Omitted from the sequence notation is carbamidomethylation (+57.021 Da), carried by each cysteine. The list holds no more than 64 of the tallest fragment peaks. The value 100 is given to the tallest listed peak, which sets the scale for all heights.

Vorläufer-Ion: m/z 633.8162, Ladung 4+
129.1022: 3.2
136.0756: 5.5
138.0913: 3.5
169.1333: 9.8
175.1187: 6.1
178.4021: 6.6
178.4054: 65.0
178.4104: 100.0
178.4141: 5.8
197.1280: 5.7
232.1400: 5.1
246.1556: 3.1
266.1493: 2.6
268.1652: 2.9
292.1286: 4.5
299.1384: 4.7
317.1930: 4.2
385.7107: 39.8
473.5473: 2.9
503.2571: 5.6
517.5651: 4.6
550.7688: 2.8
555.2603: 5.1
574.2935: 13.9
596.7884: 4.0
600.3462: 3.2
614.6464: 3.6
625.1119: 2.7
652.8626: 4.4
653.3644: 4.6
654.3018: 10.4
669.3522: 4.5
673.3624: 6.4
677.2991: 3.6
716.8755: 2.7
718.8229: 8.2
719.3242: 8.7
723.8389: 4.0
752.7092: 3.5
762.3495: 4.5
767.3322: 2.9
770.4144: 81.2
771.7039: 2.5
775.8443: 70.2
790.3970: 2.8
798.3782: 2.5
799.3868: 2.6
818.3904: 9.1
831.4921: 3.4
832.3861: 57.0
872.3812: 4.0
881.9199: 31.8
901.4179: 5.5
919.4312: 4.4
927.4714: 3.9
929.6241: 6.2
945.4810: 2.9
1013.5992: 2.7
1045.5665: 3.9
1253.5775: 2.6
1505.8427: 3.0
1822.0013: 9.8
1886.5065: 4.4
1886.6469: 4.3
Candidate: VREEHQGENLDENLVPVAAAEGR (confidence 99%)
PTMs: none
Molecular formula: C105H170N34O39
Monoisotopic mass: 2531.2364 Da
Error: -0.3 ppm
Intensity explained: 55%
Bond coverage: 11 of 22
Source protein: E3 ubiquitin-protein ligase AMFR (AMFR, Q9UKV5)
Protein positions: 390-412
Order taken from the database: V1-L10, A19-E21
Annotation:
770.4144,y8
775.8443,b13++
832.3861,b14++
385.7107,y8++
881.9199,b15++
574.2935,y6
654.3018,b11++
169.1333,int. VP-CO
818.3904,b7-H2O
719.3242,b12++ isotope
718.8229,b12++
673.3624,y7
175.1187,y1
197.1280,int. VP
503.2571,y5
555.2603,b14+++
232.1400,y2
517.5651,b13+++
762.3495,b6-NH3
596.7884,b10++
767.3322,b13-NH3++
268.1652,int. PVA

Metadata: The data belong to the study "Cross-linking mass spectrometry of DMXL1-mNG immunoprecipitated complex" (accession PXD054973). The origin of the sample is Homo sapiens. The sample: strain: U2OS; material: cells; genotype: DMXL1-mNeonGreen tagged; extract: anti-mNeonGreen immunoprecipitate, DSSO cross-linked peptides. Digestion of the proteins employed trypsin. Mass spectrometer Orbitrap Fusion Lumos, fragmentation HCD.